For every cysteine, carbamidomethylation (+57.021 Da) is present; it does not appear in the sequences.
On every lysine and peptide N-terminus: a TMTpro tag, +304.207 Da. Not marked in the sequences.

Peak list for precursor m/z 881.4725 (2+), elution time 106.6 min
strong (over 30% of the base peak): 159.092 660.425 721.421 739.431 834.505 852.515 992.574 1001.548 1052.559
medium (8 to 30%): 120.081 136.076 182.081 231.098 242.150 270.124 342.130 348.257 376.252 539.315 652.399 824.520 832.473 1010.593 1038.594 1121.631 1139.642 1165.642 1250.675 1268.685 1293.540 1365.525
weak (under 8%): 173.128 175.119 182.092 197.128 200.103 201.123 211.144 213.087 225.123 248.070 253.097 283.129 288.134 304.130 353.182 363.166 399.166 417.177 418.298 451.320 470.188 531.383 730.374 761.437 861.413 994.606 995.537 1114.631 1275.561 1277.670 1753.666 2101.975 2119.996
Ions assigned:
| m/z | ion |
|---|---|
| 852.52 | b5 |
| 739.43 | b4 |
| 159.09 | Imm-W |
| 834.51 | b5-H2O |
| 721.42 | b4-H2O |
| 1038.59 | b6 |
| 652.40 | b3 |
| 1121.63 | b7-H2O |
| 136.08 | Imm-Y |
| 1250.68 | b8-H2O |
| 182.08 | y1 |
| 539.32 | b2 |
| 1139.64 | b7 |
| 1268.69 | b8 |
| 242.15 | LQ internal |
| 376.25 | b1 |
| 1010.59 | a6 |
| 231.10 | TE internal |
| 348.26 | a1 |
| 270.12 | WT-H2O internal |
| 824.52 | a5 |
| 363.17 | y3-H2O |
| 399.17 | WTE-H2O internal |
| 213.09 | TE-H2O internal |
| 200.10 | QA internal |
| 201.12 | LS internal |
| 288.13 | WT internal |
| 173.13 | LS-CO internal |
| 417.18 | WTE internal |
Best hit: AYLSIWTELQAY (99%)
Modified residues: only the fixed ones | Error: -0.3 ppm | Intensity explained: 63% | Backbone bonds with an ion: 9 of 11 | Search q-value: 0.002 | Protein match: Adenylyl cyclase-associated protein 1 (Cap1, Q08163) | Precursor neutral mass: 1760.930 Da | Specificity: one end was not made by the enzyme

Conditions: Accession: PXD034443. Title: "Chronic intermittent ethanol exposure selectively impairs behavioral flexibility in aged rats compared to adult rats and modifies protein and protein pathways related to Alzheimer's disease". Source species: Rattus norvegicus. The sample: material: hippocampus; time: young adult (8 weeks old at start); tmt mix: ethanol gavage and water gavage rats; fraction: 13. The protein sample was treated with trypsin for digestion. Spectra from Q Exactive HF.